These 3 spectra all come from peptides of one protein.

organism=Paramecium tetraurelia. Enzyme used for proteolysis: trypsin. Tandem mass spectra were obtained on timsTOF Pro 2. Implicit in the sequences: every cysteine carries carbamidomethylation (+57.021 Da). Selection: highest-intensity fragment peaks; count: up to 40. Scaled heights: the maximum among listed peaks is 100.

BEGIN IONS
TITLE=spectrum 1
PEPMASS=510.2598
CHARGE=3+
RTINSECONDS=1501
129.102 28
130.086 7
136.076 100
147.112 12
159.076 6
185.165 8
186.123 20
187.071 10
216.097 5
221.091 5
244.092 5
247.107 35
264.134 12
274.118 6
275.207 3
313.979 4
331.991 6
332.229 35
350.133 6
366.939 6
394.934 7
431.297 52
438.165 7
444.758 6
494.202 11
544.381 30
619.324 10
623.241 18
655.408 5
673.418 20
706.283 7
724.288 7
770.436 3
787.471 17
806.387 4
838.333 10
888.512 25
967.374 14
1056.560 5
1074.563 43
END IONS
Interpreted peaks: 147.112 -> y(1); 275.207 -> y(2); 332.229 -> y(3); 431.297 -> y(4); 544.381 -> y(5); 673.418 -> y(6); 787.471 -> y(7); 888.512 -> y(8); 444.758 -> y(8) 2+; 619.324 -> y(11) 2+; 129.102 -> y(1)-H2O; 130.086 -> y(1)-NH3; 655.408 -> y(6)-H2O; 770.436 -> y(7)-NH3; 1056.560 -> y(10)-H2O; 274.118 -> b(2)-H2O; 438.165 -> b(3)-NH3; 494.202 -> b(4)-H2O; 623.241 -> b(5)-H2O; 724.288 -> b(6)-H2O; 838.333 -> b(7)-H2O; 967.374 -> b(8)-H2O; 264.134 -> a(2); 159.076 -> internal-GE-CO; 186.123 -> internal-GK; 187.071 -> internal-GE; 216.097 -> internal-TN; 221.091 -> internal-YG; 244.092 -> internal-NE; 350.133 -> internal-YGE; 136.076 -> imm. Y
Likeliest peptide: QYYGETNEIVGKK (prob. 99%)

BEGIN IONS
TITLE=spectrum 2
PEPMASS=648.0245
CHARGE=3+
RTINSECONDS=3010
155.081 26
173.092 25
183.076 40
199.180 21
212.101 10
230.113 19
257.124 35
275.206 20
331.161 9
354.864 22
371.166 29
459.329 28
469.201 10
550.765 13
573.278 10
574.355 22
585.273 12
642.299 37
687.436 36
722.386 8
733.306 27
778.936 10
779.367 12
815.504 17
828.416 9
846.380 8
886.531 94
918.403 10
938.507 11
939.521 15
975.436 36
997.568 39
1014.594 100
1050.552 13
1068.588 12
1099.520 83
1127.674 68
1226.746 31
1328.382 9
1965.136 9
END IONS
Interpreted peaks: 275.206 -> y(2); 459.329 -> y(4); 574.355 -> y(5); 687.436 -> y(6); 815.504 -> y(7); 886.531 -> y(8); 1014.594 -> y(9); 1127.674 -> y(10); 1226.746 -> y(11); 997.568 -> y(9)-NH3; 183.076 -> b(2)-H2O; 469.201 -> b(5)-H2O; 173.092 -> a(2); 230.113 -> a(3); 257.124 -> internal-AGQ; 331.161 -> internal-QTT
Likeliest peptide: EAGQTTQVIQAQLDAIKK (prob. 99%)

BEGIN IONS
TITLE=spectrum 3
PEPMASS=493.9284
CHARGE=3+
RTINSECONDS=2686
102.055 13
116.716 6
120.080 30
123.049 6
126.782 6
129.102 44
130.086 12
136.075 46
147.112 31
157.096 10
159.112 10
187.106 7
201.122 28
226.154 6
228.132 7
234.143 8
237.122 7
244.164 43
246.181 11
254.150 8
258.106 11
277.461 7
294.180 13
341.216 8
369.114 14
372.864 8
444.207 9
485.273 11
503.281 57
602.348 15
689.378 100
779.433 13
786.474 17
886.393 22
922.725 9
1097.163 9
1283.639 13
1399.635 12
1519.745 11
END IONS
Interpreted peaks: 147.112 -> y(1); 246.181 -> y(2); 503.281 -> y(4); 602.348 -> y(5); 689.378 -> y(6); 157.096 -> b(2); 228.132 -> b(3); 130.086 -> y(1)-NH3; 485.273 -> y(4)-H2O; 129.102 -> a(2); 159.112 -> internal-SV-CO; 187.106 -> internal-SV; 201.122 -> internal-IS; 258.106 -> internal-EQ; 444.207 -> internal-SVEQ; 102.055 -> imm. E; 136.075 -> imm. Y
Likeliest peptide: VGAYTGEISVEQVK (prob. 99%)

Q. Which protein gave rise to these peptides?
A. Triosephosphate isomerase (GSPATT00035829001, A0C7D2).

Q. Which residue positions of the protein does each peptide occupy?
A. VGAYTGEISVEQVK (71-84), QYYGETNEIVGKK (100-112), EAGQTTQVIQAQLDAIKK (135-152).

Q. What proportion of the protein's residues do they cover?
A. Of 253 residues, they cover 45 (18%).